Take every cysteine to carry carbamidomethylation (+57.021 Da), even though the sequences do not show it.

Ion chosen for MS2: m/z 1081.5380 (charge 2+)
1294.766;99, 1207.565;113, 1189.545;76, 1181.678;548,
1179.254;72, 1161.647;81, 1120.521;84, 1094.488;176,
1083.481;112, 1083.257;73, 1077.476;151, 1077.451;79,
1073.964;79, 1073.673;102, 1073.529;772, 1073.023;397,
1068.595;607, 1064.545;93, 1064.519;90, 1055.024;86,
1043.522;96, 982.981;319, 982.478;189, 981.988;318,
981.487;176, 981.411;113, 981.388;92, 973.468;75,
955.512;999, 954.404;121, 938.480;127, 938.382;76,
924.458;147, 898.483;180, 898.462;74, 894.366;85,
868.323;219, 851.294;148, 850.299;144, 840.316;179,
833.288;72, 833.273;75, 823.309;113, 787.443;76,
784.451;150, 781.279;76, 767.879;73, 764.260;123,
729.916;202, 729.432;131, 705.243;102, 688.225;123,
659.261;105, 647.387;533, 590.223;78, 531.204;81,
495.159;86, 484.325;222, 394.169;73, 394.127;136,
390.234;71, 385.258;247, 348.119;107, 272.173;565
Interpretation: SLNCDDYLLLGNHYVIPR
Confidence: 99%
Modifications: only the fixed ones; Error: -0.5 ppm; Explained intensity: 68%; Bonds covered: 14 of 17; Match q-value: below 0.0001; Precursor neutral mass: 2161.061 Da; Order taken from the database: S1-L2, C4-D5, P17-R18
Peak assignments: 272.17 y2, 385.26 y3, 394.13 internal DDY, 484.33 y4, 590.22 b5, 647.39 y5, 688.23 b6-NH3, 705.24 b6, 784.45 y6, 840.32 a7, 850.30 b7-H2O, 851.29 b7-NH3, 868.32 b7, 898.48 y7, 924.46 y15++, 938.48 y8-NH3, 955.51 y8, 981.39 b8, 981.49 y16++, 981.99 y16++ 13C, 1068.60 y9, 1073.02 parent-NH3++, 1073.53 parent-NH3++ 13C, 1077.45 b9-NH3, 1094.49 b9, 1181.68 y10, 1189.55 b10-H2O, 1207.57 b10, 1294.77 y11

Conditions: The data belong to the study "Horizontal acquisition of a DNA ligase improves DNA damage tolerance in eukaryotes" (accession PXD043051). Taxonomy: Adineta vaga. Sample conditions: material: whole animal soluble protein extract. The peptides result from digestion with trypsin. The mass spectrometer used for acquisition was timsTOF Pro.